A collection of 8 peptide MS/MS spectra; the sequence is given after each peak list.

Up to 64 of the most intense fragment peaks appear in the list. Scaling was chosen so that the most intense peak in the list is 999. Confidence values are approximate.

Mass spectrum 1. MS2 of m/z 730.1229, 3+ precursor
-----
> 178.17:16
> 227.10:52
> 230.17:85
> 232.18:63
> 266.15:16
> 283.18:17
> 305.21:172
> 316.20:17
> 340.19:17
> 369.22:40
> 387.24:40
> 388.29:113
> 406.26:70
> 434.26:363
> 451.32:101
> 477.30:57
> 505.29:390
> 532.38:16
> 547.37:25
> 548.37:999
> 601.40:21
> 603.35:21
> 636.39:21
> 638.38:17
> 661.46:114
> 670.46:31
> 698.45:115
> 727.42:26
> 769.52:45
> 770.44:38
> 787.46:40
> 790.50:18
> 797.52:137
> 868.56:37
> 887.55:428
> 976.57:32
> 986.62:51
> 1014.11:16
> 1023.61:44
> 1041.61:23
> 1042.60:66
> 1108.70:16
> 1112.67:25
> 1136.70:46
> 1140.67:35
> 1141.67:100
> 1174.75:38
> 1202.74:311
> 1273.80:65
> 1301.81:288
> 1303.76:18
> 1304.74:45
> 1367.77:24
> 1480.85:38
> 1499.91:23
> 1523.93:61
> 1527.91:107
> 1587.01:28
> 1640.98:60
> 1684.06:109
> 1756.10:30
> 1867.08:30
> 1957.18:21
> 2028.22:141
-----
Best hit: [TMTpro]-EAPPAK[TMTpro]VPEIPK[TMTpro] (prob. 0.99)
Calculated mass: 2187.3449 Da | Protein: Titin (Ttn, A2ASS6) | Neutral mass: 2187.347 Da
Identified fragments: y1 at 451.32, y2 at 548.37, y3 at 661.46, y4 at 790.50, y5 at 887.55, y6 at 986.62, y9 at 1587.01, y10 at 1684.06, b1 at 434.26, b2 at 505.29, b5 at 770.44, b6 at 1202.74, b7 at 1301.81, b9 at 1527.91, b10 at 1640.98, y4-NH3++ at 387.24, a1 at 406.26, a2 at 477.30, a6 at 1174.75, a9 at 1499.91, internal PE at 227.10, internal APP at 266.15, internal PEI at 340.19, internal K[TMTpro]V at 532.38, internal PAK[TMTpro] at 601.40, internal PPAK[TMTpro] at 698.45, internal PPAK[TMTpro]V at 797.52, tag ion at 305.21

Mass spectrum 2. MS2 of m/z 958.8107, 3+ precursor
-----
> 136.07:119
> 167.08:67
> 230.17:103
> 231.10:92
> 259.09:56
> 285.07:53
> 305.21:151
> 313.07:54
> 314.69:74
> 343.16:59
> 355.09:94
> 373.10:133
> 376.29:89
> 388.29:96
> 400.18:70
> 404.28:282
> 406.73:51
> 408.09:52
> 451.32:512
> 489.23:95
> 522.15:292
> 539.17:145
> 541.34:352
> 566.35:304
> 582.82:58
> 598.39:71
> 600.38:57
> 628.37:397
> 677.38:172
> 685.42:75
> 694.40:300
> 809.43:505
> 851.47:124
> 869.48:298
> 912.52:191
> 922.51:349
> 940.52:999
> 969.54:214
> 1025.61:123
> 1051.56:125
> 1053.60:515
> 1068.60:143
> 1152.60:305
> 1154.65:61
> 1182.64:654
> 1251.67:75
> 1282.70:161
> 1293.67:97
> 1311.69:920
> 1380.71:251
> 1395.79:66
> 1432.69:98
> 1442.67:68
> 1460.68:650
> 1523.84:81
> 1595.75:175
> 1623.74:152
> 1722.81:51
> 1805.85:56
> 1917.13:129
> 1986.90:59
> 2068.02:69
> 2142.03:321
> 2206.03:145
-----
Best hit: [+304.2071]-VHSPSGALEEC[+45.9877]YVTEIDQDK[+304.2071] (prob. 0.90)
Protein: Filamin-A (Flna, Q8BTM8) | Neutral mass: 2873.410 Da
Identified fragments: y1 at 451.32, y2 at 566.35, y3 at 694.40, y4 at 809.43, y5 at 922.51, y6 at 1051.56, y7 at 1152.60, y8 at 1251.67, b1 at 404.28, b2 at 541.34, b3 at 628.37, b3++ at 314.69, b5++ at 406.73, b6 at 869.48, b7 at 940.52, b8 at 1053.60, b9 at 1182.64, b10 at 1311.69, b11 at 1460.68, b12 at 1623.74, b13 at 1722.81, y3-NH3 at 677.38, b6-H2O at 851.47, b9-H2O++ at 582.82, b10-H2O at 1293.67, b11-H2O at 1442.67, b14-H2O at 1805.85, a1 at 376.29, a3 at 600.38, a7 at 912.52, a8 at 1025.61, a9 at 1154.65, a11 at 1432.69, a12 at 1595.75, internal TE at 231.10, internal EE at 259.09, internal C[+45.9877]Y-CO at 285.07, internal C[+45.9877]Y at 313.07, internal EEC[+45.9877] at 408.09, imm. Y at 136.07, tag ion at 305.21

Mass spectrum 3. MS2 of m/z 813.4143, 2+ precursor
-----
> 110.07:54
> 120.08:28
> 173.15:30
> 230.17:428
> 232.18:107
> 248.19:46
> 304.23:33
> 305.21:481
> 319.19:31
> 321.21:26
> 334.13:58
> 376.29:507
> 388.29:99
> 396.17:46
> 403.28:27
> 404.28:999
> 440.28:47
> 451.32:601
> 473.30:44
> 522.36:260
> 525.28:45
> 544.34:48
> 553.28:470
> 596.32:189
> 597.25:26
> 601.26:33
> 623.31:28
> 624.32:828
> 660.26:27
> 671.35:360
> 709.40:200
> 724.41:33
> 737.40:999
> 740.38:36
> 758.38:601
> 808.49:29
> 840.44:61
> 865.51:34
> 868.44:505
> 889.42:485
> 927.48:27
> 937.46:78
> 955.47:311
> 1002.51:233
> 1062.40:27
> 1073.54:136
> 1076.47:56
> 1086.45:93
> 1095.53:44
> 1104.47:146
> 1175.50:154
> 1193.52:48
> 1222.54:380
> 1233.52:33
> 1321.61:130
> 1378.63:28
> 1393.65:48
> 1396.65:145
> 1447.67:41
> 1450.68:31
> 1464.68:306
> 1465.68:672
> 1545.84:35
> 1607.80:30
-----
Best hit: [+304.2071]-VC[+45.9877]ALMSC[+45.9877]AK[+304.2071] (prob. 0.90)
Protein: Aldo-keto reductase family 1 member B1 (Akr1b1, P45376) | Neutral mass: 1624.814 Da
Identified fragments: y1 at 451.32, y2 at 522.36, y3 at 671.35, y4 at 758.38, y5 at 889.42, y6 at 1002.51, y7 at 1073.54, y8 at 1222.54, b1 at 404.28, b2 at 553.28, b3 at 624.32, b4 at 737.40, b5 at 868.44, b6 at 955.47, b7 at 1104.47, b8 at 1175.50, y4-H2O at 740.38, b6-H2O at 937.46, b7-H2O at 1086.45, a1 at 376.29, a2 at 525.28, a3 at 596.32, a4 at 709.40, a5 at 840.44, a6 at 927.48, a7 at 1076.47, internal C[+45.9877]AL at 334.13, tag ion at 305.21

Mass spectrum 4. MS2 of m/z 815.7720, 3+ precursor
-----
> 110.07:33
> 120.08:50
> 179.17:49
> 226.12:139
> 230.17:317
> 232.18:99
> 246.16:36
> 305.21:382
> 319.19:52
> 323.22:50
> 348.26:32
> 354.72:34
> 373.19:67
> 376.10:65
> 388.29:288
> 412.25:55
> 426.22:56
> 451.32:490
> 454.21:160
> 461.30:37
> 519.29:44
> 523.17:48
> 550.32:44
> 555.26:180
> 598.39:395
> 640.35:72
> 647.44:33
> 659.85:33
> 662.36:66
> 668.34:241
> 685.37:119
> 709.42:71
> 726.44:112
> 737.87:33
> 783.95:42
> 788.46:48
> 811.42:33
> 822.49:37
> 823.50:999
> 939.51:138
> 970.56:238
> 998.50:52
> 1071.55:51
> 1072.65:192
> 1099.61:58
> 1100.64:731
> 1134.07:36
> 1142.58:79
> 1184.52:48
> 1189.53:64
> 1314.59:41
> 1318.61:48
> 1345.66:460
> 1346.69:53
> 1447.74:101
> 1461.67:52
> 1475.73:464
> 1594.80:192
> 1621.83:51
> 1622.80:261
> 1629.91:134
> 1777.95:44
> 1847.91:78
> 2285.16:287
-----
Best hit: [+304.2071]-C[+45.9877]TLK[+304.2071]PC[+45.9877]EFPQFK[+304.2071] (prob. 0.90)
Neutral mass: 2444.294 Da
Identified fragments: y1 at 451.32, y2 at 598.39, y3 at 726.44, y4 at 823.50, y4++ at 412.25, y5 at 970.56, y6 at 1099.61, y8 at 1345.66, y9 at 1777.95, b1 at 454.21, b2 at 555.26, b3 at 668.34, b4 at 1100.64, b6 at 1346.69, b7 at 1475.73, b8 at 1622.80, b10 at 1847.91, y3-NH3 at 709.42, a1 at 426.22, a3 at 640.35, a4 at 1072.65, a7 at 1447.74, a8 at 1594.80, internal PQ at 226.12, internal FPQ at 373.19, internal PC[+45.9877]E at 376.10, internal PC[+45.9877]EF at 523.17, internal TLK[+304.2071] at 647.44, imm. F at 120.08, tag ion at 305.21

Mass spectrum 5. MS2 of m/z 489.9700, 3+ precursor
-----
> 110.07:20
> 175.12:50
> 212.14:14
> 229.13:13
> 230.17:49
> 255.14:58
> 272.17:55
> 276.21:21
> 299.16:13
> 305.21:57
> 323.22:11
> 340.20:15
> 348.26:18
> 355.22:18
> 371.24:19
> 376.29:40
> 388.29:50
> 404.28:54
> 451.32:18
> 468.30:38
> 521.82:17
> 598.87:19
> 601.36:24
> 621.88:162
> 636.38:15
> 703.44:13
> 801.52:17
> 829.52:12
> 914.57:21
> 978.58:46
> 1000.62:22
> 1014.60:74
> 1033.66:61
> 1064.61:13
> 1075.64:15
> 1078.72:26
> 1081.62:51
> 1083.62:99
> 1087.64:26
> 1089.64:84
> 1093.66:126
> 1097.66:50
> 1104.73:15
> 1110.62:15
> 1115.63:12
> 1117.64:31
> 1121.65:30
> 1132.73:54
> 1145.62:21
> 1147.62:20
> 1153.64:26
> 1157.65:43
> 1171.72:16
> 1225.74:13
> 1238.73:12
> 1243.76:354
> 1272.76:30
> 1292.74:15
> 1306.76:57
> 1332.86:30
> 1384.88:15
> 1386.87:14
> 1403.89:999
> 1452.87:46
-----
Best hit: [TMTpro]-VNM[Oxidation]K[TMTpro]VPR (prob. 0.90)
Calculated mass: 1466.8888 Da | Protein: Transmembrane protein 41B (Tmem41b, Q8K1A5) | Neutral mass: 1466.888 Da
Identified fragments: y1 at 175.12, y2 at 272.17, y3 at 371.24, b1 at 404.28, b4 at 1097.66, b5++ at 598.87, y2-NH3 at 255.14, y6-CH4SO at 1000.62, b3-CH4SO at 601.36, b4-CH4SO at 1033.66, b5-CH4SO at 1132.73, a1 at 376.29, tag ion at 305.21

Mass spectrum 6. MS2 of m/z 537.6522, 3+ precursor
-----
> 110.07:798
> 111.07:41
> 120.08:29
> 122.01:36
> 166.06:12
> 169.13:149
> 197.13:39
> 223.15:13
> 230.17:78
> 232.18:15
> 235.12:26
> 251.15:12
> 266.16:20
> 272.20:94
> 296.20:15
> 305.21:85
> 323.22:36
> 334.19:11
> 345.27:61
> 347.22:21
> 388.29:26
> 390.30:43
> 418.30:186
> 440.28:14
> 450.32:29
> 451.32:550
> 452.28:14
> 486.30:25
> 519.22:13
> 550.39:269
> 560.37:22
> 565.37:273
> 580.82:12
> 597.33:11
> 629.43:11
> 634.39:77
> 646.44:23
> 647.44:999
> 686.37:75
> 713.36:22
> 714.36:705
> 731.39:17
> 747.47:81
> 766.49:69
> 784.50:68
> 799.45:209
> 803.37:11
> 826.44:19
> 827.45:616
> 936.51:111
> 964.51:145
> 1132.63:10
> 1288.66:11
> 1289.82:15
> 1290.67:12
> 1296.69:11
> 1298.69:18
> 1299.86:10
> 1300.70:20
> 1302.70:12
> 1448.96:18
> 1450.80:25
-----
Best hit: [+304.2071]-LFC[+45.9877]LHPVK[+304.2071] (prob. 0.90)
Protein: Ubiquitin carboxyl-terminal hydrolase 47 (Usp47, Q8BY87) | Neutral mass: 1609.935 Da
Identified fragments: y1 at 451.32, y2 at 550.39, y3 at 647.44, y4 at 784.50, y7++ at 597.33, b1 at 418.30, b2 at 565.37, b3 at 714.36, b4 at 827.45, b5 at 964.51, b7++ at 580.82, y3-H2O at 629.43, y4-H2O at 766.49, a1 at 390.30, a3 at 686.37, a4 at 799.45, a5 at 936.51, internal PV-CO at 169.13, internal PV at 197.13, internal LH-CO at 223.15, internal HP at 235.12, internal LH at 251.15, internal HPV at 334.19, imm. H at 110.07, imm. F at 120.08, tag ion at 305.21, imm. H isotope at 111.07

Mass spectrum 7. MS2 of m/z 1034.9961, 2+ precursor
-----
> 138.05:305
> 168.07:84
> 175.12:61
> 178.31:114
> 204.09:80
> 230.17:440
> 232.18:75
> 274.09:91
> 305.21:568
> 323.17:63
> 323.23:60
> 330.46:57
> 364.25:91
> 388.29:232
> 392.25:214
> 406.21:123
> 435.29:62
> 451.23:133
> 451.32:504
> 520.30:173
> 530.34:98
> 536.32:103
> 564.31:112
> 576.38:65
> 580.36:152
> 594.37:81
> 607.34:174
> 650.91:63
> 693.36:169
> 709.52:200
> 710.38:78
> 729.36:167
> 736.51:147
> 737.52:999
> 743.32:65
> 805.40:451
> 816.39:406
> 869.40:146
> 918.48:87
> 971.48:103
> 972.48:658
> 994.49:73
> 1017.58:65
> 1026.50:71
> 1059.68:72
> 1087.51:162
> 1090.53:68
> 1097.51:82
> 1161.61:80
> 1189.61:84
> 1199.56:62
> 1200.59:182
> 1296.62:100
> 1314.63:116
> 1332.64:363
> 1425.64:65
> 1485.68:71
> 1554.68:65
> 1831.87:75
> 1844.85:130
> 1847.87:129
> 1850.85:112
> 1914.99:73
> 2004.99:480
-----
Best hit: [+304.2071]-SQSM[+15.9949]DIDGVSC[+45.9877]EK[+304.2071] (prob. 0.90)
Neutral mass: 2067.978 Da
Identified fragments: y1 at 451.32, y2 at 580.36, y3 at 729.36, y4 at 816.39, y6 at 972.48, y7 at 1087.51, y8 at 1200.59, b1 at 392.25, b2 at 520.30, b3 at 607.34, b5 at 869.40, b7 at 1097.51, y11-CH4SO at 1485.68, b5-CH4SO at 805.40, b6-CH4SO at 918.48, b8-CH4SO at 1090.53, b9-CH4SO at 1189.61, b12-CH4SO at 1554.68, a1 at 364.25, tag ion at 305.21

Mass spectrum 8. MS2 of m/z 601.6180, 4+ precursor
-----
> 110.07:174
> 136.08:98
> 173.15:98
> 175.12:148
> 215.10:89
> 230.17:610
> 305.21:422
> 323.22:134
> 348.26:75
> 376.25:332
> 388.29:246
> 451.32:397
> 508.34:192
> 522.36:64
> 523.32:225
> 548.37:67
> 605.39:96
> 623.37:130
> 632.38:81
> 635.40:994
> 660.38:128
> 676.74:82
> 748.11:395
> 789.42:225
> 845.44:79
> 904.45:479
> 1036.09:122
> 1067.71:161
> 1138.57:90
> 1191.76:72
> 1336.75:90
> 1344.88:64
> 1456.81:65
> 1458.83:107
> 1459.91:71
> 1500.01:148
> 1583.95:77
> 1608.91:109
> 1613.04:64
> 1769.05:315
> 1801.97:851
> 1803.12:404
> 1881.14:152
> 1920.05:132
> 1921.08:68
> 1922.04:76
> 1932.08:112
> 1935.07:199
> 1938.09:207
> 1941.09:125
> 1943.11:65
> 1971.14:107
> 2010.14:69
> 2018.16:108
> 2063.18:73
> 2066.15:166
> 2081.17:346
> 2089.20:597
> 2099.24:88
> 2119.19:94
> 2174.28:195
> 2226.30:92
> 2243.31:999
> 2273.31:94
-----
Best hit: [TMTpro]-AFHEDK[TMTpro]K[TMTpro]PSK[TMTpro] (prob. 0.99)
Calculated mass: 2402.4428 Da | Protein: PALM2-AKAP2 fusion protein (Pakap, O54931) | Neutral mass: 2402.443 Da
Identified fragments: y1 at 451.32, y3 at 635.40, y4 at 1067.71, y5 at 1500.01, y8 at 1881.14, y9+++ at 676.74, b1 at 376.25, b2 at 523.32, b3 at 660.38, b4 at 789.42, b5 at 904.45, b6 at 1336.75, b7 at 1769.05, a1 at 348.26, a3 at 632.38, imm. H at 110.07, tag ion at 305.21

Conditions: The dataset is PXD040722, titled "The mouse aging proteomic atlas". Source organism: Mus musculus. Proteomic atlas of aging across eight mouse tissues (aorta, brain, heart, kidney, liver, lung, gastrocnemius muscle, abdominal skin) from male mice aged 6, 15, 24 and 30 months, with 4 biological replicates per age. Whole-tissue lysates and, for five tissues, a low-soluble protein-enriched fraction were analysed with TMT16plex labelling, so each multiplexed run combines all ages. The peptides result from digestion with trypsin. Acquisition instrument: Orbitrap Fusion Lumos.